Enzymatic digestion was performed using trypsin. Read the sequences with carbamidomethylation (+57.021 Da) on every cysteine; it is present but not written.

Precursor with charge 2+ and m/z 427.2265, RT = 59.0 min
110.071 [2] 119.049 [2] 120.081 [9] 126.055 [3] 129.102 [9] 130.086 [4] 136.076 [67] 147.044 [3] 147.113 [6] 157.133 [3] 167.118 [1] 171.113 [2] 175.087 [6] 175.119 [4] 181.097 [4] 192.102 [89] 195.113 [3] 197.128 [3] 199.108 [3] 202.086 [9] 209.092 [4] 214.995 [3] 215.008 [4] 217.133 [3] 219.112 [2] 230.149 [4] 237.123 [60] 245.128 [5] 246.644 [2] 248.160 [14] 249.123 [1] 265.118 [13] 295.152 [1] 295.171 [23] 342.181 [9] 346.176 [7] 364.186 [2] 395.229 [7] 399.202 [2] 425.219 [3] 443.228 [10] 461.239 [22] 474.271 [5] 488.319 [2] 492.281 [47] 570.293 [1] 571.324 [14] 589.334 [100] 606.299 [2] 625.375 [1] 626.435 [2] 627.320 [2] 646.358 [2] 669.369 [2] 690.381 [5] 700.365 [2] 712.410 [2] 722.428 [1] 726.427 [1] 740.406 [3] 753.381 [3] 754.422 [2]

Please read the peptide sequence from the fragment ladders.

Given a precursor m/z of 427.2265 and a charge of 2+, the neutral mass equals 852.438 Da.

y series, C-terminal end first, starting from the mass of water plus a proton (19.018):
y1 147.113: +128.095 = K
y2 248.160: +101.047 = T
y3 395.229: +147.069 = F
y4 492.281: +97.052 = P
y5 589.334: +97.053 = P
y6 690.381: +101.047 = T
Remaining mass between the last y ion and MH+: 163.06 = Y

Match = YTPPFTK, mass (calc.) = 852.438 Da.

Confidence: 99%
Ion assignments: 147.113 [y1+ +K], 248.160 [y2+ +T], 395.229 [y3+ +F], 492.281 [y4+ +P], 246.644 [y4++], 589.334 [y5+ +P], 295.171 [y5++], 690.381 [y6+ +T], 265.118 [b2+ +YT], 129.102 [y1-H2O+], 130.086 [y1-NH3+], 230.149 [y2-H2O+], 474.271 [y4-H2O+], 571.324 [y5-H2O+], 237.123 [a2+], 167.118 [int(PP-CO)], 171.113 [int(TP-CO)], 181.097 [int(TP-H2O)], 195.113 [int(PP)], 199.108 [int(TP)], 217.133 [int(PF-CO)], 245.128 [int(PF)], 249.123 [int(FT)], 342.181 [int(PPF)], 346.176 [int(PFT)], 443.228 [int(TPPF)], 120.081 [F immonium], 136.076 [Y immonium]